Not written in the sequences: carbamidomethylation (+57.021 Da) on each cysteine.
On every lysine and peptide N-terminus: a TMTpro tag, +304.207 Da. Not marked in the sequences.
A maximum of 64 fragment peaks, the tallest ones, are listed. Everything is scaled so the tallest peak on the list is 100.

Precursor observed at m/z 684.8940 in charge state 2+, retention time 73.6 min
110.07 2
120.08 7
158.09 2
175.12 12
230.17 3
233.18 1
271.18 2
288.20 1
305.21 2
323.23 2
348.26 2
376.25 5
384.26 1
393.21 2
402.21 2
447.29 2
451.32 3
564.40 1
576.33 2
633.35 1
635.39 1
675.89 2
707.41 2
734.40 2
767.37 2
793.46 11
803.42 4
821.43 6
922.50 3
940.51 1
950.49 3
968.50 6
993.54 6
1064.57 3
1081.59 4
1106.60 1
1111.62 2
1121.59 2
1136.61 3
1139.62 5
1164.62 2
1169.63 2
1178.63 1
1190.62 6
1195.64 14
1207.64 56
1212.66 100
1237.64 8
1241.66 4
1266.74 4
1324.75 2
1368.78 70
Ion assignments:
- y1, 175.12
- y2, 288.20
- y5, 635.39
- y7, 793.46
- y8, 922.50
- y9, 993.54
- b1, 376.25
- b2, 447.29
- b3, 576.33
- b4, 633.35
- b5, 734.40
- b6, 821.43
- b7, 968.50
- b8, 1081.59
- y1-NH3, 158.09
- y2-NH3, 271.18
- y3-NH3, 384.26
- b6-H2O, 803.42
- b7-H2O, 950.49
- a1, 348.26
- a7, 940.51
- precursor-H2O^2, 675.89
- precursor, 1368.78
- imm. F, 120.08
- cleaved tag, 305.21
Top hit: AAEGTSFLLR [almost certain, 99%]
Mods: only the fixed ones | Elemental formula: C55[13C]7H102N14[15N]2O18 | Calculated monoisotopic mass: 1367.7734 Da | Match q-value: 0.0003 | Protein's organism: Rattus norvegicus | Order taken from the database: none

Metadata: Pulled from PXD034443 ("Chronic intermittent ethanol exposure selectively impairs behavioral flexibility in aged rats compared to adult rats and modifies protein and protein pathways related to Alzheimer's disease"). The sample comes from Rattus norvegicus. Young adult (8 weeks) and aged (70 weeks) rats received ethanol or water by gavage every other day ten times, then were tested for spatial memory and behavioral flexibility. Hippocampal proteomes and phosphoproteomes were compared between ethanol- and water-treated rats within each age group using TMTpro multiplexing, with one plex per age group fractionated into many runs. Recorded for this sample: material: hippocampus; time: young adult (8 weeks old at start); tmt mix: ethanol gavage and water gavage rats; fraction: 4. Peptides were produced with trypsin as the protease. Instrument used: Q Exactive HF.